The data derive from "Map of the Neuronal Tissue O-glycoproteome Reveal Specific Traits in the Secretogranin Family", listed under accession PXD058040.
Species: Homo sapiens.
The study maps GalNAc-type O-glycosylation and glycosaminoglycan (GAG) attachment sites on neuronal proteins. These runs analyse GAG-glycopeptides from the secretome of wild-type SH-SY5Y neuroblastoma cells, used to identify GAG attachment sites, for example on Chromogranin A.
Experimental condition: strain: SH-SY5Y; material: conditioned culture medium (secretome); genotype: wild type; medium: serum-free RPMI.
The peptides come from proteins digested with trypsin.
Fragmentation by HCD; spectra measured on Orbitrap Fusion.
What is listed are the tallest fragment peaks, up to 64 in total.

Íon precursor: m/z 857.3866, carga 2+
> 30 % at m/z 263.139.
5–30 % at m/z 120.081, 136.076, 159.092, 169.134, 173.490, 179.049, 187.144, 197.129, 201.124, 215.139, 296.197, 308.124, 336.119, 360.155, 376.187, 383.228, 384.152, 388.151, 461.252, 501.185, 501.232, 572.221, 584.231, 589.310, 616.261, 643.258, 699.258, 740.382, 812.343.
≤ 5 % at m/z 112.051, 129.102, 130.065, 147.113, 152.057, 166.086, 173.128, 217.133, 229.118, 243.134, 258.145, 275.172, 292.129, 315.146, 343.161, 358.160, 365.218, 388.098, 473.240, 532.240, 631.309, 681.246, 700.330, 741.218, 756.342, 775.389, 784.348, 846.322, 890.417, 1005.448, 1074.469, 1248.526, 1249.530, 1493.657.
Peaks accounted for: y2 at 263.139; Y immonium at 136.076; F immonium at 120.081; b2-H2O at 197.129; a2 at 187.144; internal-PGND at 384.152; internal-PGNDAE at 584.231; b2 at 215.139; internal-DFP at 360.155; b8-H2O at 890.417; b9-H2O at 1005.448; y4-H2O at 473.240; y10 at 1074.469; internal-EDL at 358.160; y1 at 166.086
Possible identities:
1. TLYDFPGNDAEDLPF - more likely than not
Neutral mass: 1712.759 Da